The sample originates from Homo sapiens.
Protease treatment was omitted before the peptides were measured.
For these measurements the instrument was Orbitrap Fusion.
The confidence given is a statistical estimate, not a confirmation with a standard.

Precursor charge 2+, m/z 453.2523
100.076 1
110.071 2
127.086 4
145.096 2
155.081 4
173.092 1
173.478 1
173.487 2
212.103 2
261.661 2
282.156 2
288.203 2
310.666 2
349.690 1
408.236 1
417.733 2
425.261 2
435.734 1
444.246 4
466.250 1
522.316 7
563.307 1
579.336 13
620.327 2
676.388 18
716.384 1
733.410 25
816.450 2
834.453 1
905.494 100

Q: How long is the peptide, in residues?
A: Residues: 9.

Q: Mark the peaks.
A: 288.203 [y2], 425.261 [y3], 522.316 [y4], 261.661 [y4²⁺], 579.336 [y5], 676.388 [y6], 733.410 [y7], 834.453 [y8], 417.733 [y8²⁺], 173.092 [b2], 408.236 [y3-NH3], 716.384 [y7-NH3], 816.450 [y8-H2O], 155.081 [b2-H2O], 212.103 [b3-H2O], 145.096 [a2], 444.246 [prec-H2O²⁺], 905.494 [prec], 110.071 [imm. H]

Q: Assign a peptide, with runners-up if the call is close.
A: {"ATGPGPHRL": "99%"}

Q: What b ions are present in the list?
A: b2.

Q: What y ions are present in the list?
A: y2, y3, y4, y5, y6, y7 and y8.

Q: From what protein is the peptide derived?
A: Angiomotin (AMOT, Q4VCS5), residues 1032 to 1040.

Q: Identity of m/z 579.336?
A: The m/z 579.336 peak is y5, meaning the last 5 residues (GPHRL), charge 1+.